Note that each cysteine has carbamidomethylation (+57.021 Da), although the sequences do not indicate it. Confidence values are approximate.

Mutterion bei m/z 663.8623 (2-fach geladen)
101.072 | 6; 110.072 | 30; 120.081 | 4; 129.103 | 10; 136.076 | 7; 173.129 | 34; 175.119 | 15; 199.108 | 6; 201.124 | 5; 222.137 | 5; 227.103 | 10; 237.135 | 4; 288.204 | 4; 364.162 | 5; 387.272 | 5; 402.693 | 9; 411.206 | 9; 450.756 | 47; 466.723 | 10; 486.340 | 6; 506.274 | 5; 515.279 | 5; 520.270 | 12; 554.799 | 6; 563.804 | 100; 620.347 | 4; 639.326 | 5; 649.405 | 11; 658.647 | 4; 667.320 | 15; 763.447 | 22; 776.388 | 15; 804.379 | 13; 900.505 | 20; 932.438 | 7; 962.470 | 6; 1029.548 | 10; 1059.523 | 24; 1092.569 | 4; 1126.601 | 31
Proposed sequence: SLPEHNYVVLR [99%]
PTMs: none; Elemental formula: C60H95N17O17; Theoretical neutral mass: 1325.7092 Da; Precursor mass error: +0.6 ppm; Explained intensity: 73%; Backbone bonds with an ion: 10 of 10; Protein: Rho GTPase-activating protein 8 (ARHGAP8, P85298); Observed mass: 1325.710 Da
Interpreted peaks:
- y9++, 563.804
- y7++, 450.756
- a2, 173.129
- y9, 1126.601
- immonium H, 110.072
- y6, 763.447
- y7, 900.505
- y1, 175.119
- b9++, 520.270
- y5, 649.405
- y8, 1029.548
- internal PE, 227.103
- immonium Y, 136.076
- y9-H2O++, 554.799
- y4, 486.340
- internal PE-CO, 199.108
- b2, 201.124
- internal PEH, 364.162
- y8-H2O++, 506.274
- y8++, 515.279
- y3, 387.272
- y10++, 620.347
- y2, 288.204

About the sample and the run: Organism of origin: Homo sapiens. Cleaved with trypsin. Precursors were fragmented using HCD.